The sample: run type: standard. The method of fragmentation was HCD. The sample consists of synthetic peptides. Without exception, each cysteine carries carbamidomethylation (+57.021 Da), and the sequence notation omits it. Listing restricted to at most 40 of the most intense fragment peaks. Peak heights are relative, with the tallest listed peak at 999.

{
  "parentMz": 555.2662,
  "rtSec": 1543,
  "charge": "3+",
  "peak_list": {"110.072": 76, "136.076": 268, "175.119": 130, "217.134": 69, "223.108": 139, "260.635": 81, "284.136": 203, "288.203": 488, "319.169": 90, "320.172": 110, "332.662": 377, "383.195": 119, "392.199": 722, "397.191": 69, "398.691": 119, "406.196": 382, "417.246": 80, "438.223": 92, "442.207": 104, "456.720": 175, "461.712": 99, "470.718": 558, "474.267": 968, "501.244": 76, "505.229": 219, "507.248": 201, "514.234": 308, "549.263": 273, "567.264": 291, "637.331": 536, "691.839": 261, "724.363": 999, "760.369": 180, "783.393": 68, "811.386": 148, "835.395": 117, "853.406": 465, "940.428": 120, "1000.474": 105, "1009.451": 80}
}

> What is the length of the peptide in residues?
The peptide has 14 residues.

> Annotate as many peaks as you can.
{"175.119": "y1 +R", "288.203": "y2 +L", "417.246": "y3 +E", "474.267": "y4 +G", "637.331": "y5 +Y", "319.169": "y5^2+", "724.363": "y6 +S", "853.406": "y7 +E", "1000.474": "y8 +F", "549.263": "y9^2+ +P", "691.839": "y11^2+ +RE", "760.369": "y12^2+ +H", "507.248": "y12^3+", "438.223": "b4", "567.264": "b5 +E", "284.136": "b5^2+", "332.662": "b6^2+ +P", "811.386": "b7 +F", "406.196": "b7^2+", "940.428": "b8 +E", "470.718": "b8^2+", "514.234": "b9^2+ +S", "835.395": "y7-H2O", "397.191": "b7-H2O^2+", "461.712": "b8-H2O^2+", "1009.451": "b9-H2O", "505.229": "b9-H2O^2+", "783.393": "a7", "110.072": "imm(H)", "136.076": "imm(Y)"}

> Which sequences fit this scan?
GSHREPFESYGELR
ID confidence: confident, 99%